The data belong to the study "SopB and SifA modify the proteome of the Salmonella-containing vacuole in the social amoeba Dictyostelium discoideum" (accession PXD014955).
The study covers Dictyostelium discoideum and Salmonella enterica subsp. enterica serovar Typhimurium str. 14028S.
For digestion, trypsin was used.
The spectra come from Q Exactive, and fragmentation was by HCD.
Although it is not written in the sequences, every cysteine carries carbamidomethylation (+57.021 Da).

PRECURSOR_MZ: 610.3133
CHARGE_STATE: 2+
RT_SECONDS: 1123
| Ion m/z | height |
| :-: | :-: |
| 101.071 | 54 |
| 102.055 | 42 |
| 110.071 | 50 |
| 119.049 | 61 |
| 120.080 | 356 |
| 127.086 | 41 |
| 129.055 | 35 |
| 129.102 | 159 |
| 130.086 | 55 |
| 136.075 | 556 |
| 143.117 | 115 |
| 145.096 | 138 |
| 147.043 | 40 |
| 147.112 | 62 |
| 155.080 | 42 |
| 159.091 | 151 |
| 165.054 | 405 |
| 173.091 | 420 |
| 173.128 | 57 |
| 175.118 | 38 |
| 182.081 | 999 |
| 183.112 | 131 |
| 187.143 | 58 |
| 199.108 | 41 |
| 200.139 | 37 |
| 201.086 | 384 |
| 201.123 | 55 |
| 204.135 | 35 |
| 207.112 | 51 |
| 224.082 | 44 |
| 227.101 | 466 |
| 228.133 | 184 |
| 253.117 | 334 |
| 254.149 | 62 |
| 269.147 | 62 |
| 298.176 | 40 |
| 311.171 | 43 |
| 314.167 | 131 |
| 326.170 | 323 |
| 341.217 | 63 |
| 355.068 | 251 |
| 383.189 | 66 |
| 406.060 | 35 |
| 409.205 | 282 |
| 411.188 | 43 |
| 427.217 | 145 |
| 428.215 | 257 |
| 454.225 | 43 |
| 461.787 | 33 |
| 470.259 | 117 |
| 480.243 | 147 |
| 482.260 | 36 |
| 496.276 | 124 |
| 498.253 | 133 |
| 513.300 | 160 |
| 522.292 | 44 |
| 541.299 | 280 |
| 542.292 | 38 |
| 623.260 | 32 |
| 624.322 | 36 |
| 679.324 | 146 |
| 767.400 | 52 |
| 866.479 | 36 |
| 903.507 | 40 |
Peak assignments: E immonium = 102.055, Y immonium = 136.075, a2 = 173.091, internal VT-CO = 173.128, y1 = 182.081, internal VT-H2O = 183.112, internal PE-CO = 199.108, internal LN-CO = 200.139, b2 = 201.086, internal VT = 201.123, internal PE = 227.101, internal LN = 228.133, y2 = 253.117, b3 = 314.167, internal PEV = 326.170, internal LNL = 341.217, b4-NH3 = 411.188, internal PEVT = 427.217, b4 = 428.215, internal NLPE = 454.225, internal ELNL = 470.259, internal PEVTA = 498.253, a5 = 513.300, b5 = 541.299, y6 = 679.324, b7 = 767.400, b8 = 866.479
Assignment: AELNLPEVTAY
Probability: 0.99
Modifications: none
Precursor mass error: -1.0 ppm
Bond coverage: 8 of 10
Precursor neutral mass: 1218.612 Da
Termini: one end was not made by the enzyme